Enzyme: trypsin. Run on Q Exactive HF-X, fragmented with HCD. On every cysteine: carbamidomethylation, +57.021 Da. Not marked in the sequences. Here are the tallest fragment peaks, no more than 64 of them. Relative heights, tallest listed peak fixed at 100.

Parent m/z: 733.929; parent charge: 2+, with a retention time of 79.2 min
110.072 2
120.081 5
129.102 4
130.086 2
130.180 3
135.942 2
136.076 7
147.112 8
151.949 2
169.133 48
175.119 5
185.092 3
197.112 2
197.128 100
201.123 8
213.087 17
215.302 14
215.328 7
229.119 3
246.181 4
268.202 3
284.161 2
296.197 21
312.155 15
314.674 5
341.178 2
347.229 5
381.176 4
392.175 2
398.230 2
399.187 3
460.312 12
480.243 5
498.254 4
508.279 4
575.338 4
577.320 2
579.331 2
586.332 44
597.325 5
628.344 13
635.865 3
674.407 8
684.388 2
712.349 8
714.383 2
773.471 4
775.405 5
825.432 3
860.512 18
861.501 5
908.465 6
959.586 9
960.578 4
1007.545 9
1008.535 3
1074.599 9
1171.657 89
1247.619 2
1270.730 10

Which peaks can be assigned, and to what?
147.112 -> y1, 246.181 -> y2, 347.229 -> y3, 460.312 -> y4, 575.338 -> y5, 674.407 -> y6, 773.471 -> y7, 860.512 -> y8, 959.586 -> y9, 1074.599 -> y10, 1171.657 -> y11, 586.332 -> y11++, 1270.730 -> y12, 635.865 -> y12++, 684.388 -> y13++, 197.128 -> b2, 296.197 -> b3, 508.279 -> b5, 1007.545 -> b10, 129.102 -> y1-H2O, 130.086 -> y1-NH3, 577.320 -> y11-H2O++, 169.133 -> a2, 268.202 -> a3, 185.092 -> int PD-CO, 201.123 -> int TV, 213.087 -> int PD, 229.119 -> int DL, 312.155 -> int VPD, 399.187 -> int PDVS, 498.254 -> int PDVSV, 597.325 -> int PDVSVV

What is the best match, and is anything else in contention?
VPVPDVSVVDLTVK [confident, 99%]

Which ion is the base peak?
The m/z 197.128 peak is b2, meaning the first 2 residues (VP), charge 1+.

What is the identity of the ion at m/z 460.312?
The peak at m/z 460.312 belongs to y4, i.e. the last 4 residues (LTVK), charge 1+.

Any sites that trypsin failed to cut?
None present.